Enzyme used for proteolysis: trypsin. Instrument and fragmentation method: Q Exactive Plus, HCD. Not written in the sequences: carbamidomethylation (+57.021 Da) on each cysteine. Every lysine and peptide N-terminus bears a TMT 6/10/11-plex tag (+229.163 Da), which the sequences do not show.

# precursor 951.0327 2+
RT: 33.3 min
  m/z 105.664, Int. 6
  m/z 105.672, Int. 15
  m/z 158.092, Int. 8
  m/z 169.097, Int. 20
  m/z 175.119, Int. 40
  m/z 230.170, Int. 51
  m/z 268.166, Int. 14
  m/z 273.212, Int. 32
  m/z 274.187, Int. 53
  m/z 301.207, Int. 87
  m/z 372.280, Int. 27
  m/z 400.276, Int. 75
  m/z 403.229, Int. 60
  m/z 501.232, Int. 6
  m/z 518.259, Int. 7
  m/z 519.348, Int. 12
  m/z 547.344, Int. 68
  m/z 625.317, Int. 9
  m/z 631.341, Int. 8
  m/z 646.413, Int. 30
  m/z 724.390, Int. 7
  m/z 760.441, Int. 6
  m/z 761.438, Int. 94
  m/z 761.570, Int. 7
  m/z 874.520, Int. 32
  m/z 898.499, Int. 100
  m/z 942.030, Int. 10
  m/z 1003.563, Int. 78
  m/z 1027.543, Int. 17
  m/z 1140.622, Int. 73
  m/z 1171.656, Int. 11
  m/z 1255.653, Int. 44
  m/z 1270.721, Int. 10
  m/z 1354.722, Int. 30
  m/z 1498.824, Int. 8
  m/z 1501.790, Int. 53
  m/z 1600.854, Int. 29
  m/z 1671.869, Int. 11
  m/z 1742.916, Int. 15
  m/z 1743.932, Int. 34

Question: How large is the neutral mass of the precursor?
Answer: The expression (m/z − 1.00728) × 2 evaluates to 1900.051 Da.

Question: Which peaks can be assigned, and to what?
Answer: y1 +R = 175.119; y2 +V = 274.187; y3 +E = 403.229; y4 +D = 518.259; y5 +I = 631.341; y8 +PAV = 898.499; y9 +E = 1027.543; y10 +L = 1140.622; y11 +D = 1255.653; y12 +V = 1354.722; y13 +F = 1501.790; y14 +V = 1600.854; b1 +A = 301.207; b2 +V = 400.276; b3 +F = 547.344; b4 +V = 646.413; b5 +D = 761.438; b6 +L = 874.520; b7 +E = 1003.563; b9 +PA = 1171.656; b10 +V = 1270.721; b12 +ID = 1498.824; y1-NH3 = 158.092; y4-NH3 = 501.232; a1 = 273.212; a2 = 372.280; a3 = 519.348; p-H2O^2 = 942.030; int(PA) = 169.097; int(PAV) = 268.166; int(PAVIDE) = 625.317; whole tag = 230.170

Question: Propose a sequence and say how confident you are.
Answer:
- AVFVDLEPAVIDEVR	very strong

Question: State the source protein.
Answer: Tubulin alpha chain (TUB5A, A0A8V1ACK7), residues 114 to 128.